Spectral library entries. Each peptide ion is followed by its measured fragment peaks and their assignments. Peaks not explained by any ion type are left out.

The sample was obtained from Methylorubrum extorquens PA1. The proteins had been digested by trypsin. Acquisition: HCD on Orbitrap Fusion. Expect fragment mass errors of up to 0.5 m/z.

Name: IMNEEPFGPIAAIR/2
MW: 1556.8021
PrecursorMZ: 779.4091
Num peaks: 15
175.1 76 y1
217.1 174 a2
245.1 141 b2
359.2 121 b3 or y3
471.3 86 y9²⁺
488.1 150 b4
640.6 126 y6
697.5 125 y7
844.6 54 y8
941.7 999 y9
942.6 303 y9 13C
1052.6 43 y10-H2O
1070.6 111 y10
1071.7 45 y10 13C
1313.6 48 y12
P(correct): 99%

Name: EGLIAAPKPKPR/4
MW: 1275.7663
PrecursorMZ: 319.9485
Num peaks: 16
157.2 36 y1-H2O
169.2 69 b2-H2O
175.2 78 y1
187.1 35 b2
254.1 76 y2-H2O
272.1 111 y2
282.1 28 b3-H2O
313.3 67 y5²⁺
361.7 215 y6²⁺
395.3 31 b4-H2O
397.5 137 y7²⁺
433.0 128 y8²⁺
497.3 999 y4
498.3 357 y4 13C
625.5 49 y5
722.5 69 y6
P(correct): 99%

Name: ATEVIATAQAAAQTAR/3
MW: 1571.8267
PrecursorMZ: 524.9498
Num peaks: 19
145.0 310 a2
155.2 218 b2-H2O
173.1 485 b2
175.2 212 y1
284.1 277 b3-H2O
401.3 240 b4
443.2 175 b9²⁺
458.3 232 y4-NH3
475.2 274 y4
496.4 194 b5-H2O
514.3 305 b5 or b11²⁺
546.4 799 y5
547.3 177 y5 13C
585.3 186 b6
617.4 999 y6
618.3 281 y6 13C
688.5 795 y7
689.4 186 y7 13C
988.6 184 y10
P(correct): 99%

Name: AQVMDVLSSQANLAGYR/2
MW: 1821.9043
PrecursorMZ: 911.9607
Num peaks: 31
175.2 109 y1
183.1 174 b2-NH3
200.1 871 b2
299.1 466 b3
338.2 93 y2
395.2 374 y3
466.2 333 y4
467.2 80 y4 13C
528.4 144 b5-NH3
545.3 166 b5
579.3 165 y5
616.4 87 a6
626.5 112 b6-H2O
644.3 260 b6
693.5 200 y6
694.4 95 y6 13C
757.6 150 b7
764.4 319 y7
765.4 119 y7 13C
892.5 286 y8
903.3 74 precursor-H2O²⁺
979.6 527 y9
980.5 120 y9 13C
1066.6 999 y10
1067.6 129 y10 13C
1179.6 612 y11
1180.7 246 y11 13C
1278.9 78 y12
1393.8 147 y13
1395.0 88 y13 13C
1524.8 165 y14
P(correct): 99%